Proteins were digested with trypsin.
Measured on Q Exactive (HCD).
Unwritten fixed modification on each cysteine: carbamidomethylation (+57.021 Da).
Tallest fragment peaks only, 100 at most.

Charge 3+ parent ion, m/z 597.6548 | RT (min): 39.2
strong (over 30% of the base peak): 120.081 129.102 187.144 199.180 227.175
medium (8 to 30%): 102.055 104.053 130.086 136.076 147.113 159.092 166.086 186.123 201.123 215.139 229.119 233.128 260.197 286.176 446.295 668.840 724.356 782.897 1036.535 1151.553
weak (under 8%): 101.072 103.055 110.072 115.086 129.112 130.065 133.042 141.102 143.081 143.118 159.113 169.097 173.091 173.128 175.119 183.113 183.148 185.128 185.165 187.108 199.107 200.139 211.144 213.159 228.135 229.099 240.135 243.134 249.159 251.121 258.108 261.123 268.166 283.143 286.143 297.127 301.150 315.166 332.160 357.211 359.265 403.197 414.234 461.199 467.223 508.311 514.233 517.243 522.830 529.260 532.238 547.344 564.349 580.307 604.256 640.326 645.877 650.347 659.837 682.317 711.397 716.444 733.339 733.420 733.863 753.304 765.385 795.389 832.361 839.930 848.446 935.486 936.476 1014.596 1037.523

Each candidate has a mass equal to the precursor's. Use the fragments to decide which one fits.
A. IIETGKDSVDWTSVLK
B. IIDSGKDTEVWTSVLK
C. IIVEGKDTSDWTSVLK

C

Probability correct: 99%
Fragment annotation: y1 at 147.113, y2 at 260.197, y3 at 359.265, y4 at 446.295, y5 at 547.344, y6 at 733.420, y7 at 848.446, y8 at 935.486, y9 at 1036.535, y10 at 1151.553, y11^2 at 640.326, y12^2 at 668.840, y14^2 at 782.897, b2 at 227.175, y1-H2O at 129.102, y1-NH3 at 130.086, y4-NH3^2 at 215.139, y12-H2O^2 at 659.837, y13-H2O^2 at 724.356, a2 at 199.180, internal-GKD at 301.150, internal-EGK at 315.166, internal-VEGK at 414.234, Imm-E at 102.055, Imm-W at 159.092